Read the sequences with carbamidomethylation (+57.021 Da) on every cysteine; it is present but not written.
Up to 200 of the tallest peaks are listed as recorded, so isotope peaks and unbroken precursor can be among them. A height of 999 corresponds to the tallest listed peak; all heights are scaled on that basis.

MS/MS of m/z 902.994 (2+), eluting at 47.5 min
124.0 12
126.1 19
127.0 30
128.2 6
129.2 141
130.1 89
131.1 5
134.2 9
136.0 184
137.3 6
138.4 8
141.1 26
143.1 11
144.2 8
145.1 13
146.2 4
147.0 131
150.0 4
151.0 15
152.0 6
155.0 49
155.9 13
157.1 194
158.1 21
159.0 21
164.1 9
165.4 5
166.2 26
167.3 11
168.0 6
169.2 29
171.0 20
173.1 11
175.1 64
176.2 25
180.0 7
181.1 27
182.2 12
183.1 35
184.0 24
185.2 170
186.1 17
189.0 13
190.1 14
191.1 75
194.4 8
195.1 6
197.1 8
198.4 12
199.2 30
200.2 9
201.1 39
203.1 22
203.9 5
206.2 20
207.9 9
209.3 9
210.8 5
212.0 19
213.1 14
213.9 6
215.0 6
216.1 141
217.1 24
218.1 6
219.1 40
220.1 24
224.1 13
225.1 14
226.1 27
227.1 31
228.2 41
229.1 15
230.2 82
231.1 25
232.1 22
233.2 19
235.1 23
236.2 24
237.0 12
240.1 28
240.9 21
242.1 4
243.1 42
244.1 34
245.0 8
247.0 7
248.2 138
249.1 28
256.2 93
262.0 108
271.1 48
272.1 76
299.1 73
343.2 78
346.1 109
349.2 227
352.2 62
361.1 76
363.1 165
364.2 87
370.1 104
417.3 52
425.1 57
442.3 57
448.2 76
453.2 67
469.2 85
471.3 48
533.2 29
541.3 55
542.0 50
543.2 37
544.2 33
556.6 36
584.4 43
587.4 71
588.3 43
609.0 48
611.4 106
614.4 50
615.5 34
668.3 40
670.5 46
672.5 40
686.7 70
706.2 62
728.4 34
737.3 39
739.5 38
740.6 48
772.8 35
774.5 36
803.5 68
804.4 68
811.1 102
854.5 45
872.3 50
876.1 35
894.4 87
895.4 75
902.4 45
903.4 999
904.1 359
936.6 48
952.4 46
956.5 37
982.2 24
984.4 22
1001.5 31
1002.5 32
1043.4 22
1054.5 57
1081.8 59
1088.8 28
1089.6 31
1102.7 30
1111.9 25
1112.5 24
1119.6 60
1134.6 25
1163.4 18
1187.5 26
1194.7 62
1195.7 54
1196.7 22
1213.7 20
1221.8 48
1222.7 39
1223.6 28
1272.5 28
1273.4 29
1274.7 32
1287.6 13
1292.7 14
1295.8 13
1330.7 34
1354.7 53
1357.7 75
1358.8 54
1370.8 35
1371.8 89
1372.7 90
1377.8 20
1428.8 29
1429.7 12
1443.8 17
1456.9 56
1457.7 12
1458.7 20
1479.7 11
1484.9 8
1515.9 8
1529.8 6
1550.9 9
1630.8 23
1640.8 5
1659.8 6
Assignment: AIAASGIPRDEIYVTTK [99%]
Monoisotopic mass: 1803.9731 Da
Explained intensity: 26%
Cleavages seen: 10 of 16
Order taken from the database: A1-I2, A4-G6, P8-D10, E11-I12
Identified fragments:
147.0 → y1
248.2 → y2
349.2 → y3
448.2 → y4
611.4 → y5
1221.8 → y10
811.1 → y15(2+)
185.2 → b2
256.2 → b3
471.3 → b6
584.4 → b7
952.4 → b10
1194.7 → b12
1357.7 → b13
1456.9 → b14
129.2 → y1-H2O
230.2 → y2-H2O
453.2 → b6-H2O
1640.8 → b16-H2O
157.1 → a2
228.2 → a3
894.4 → precursor-H2O(2+)
136.0 → imm Y
1195.7 → b12 isotope
1222.7 → y10 isotope
1358.8 → b13 isotope
1457.7 → b14 isotope

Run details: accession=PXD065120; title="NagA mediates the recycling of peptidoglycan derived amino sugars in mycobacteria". Species of origin: Mycolicibacterium smegmatis. Conditions of this sample: material: whole cells; medium: Middlebrook 7H9; time: mid-exponential phase (OD600 0.8); genotype: nagA deletion mutant. The protease used was trypsin. Instrument used: Orbitrap Fusion. Fragment masses are of low resolution, good to about 0.5 m/z.